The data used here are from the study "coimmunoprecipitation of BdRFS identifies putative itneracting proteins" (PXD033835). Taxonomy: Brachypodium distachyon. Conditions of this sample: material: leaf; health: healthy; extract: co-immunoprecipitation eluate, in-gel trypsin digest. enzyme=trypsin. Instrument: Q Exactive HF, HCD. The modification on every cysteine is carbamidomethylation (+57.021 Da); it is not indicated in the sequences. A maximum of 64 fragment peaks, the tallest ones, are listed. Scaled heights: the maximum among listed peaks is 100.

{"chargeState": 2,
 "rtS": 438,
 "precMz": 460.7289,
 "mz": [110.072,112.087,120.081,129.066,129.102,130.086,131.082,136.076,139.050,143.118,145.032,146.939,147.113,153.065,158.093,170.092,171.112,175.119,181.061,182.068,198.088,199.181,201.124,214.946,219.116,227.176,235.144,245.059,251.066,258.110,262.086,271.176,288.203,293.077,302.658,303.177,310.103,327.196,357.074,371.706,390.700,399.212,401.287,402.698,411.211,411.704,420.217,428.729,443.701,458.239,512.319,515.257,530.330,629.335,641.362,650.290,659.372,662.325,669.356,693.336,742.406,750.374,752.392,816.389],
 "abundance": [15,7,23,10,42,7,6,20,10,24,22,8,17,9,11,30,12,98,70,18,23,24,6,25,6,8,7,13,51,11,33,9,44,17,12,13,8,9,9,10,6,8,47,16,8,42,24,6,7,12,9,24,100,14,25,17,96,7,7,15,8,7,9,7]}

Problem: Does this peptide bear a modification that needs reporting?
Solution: Yes, the peptide has oxidation on M2.

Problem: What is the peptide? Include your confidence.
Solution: NM(+15.99)ELEIR (prob. 90%)

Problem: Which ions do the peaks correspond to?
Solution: 530.33 (y4), 175.12 (y1), 659.37 (y5), 288.20 (y2), 262.09 (b2), 641.36 (y5-18), 198.09 (b2-64), 245.06 (b2-17), 158.09 (y1-17), 512.32 (y4-18), 271.18 (y2-17), 742.41 (y6-64), 112.09 (R-17 immonium), 428.73 (parent-64^2)

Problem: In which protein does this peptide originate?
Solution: Uncharacterized protein (LOC100825760, I1IK63), residues 206 to 212 (shared; other genes: 1).

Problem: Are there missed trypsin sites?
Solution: Missed cleavages: none.

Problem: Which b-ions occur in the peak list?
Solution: b2.

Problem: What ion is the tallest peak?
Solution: The annotation at m/z 530.330 is y4, which stands for the last 4 residues (LEIR), charge 1+.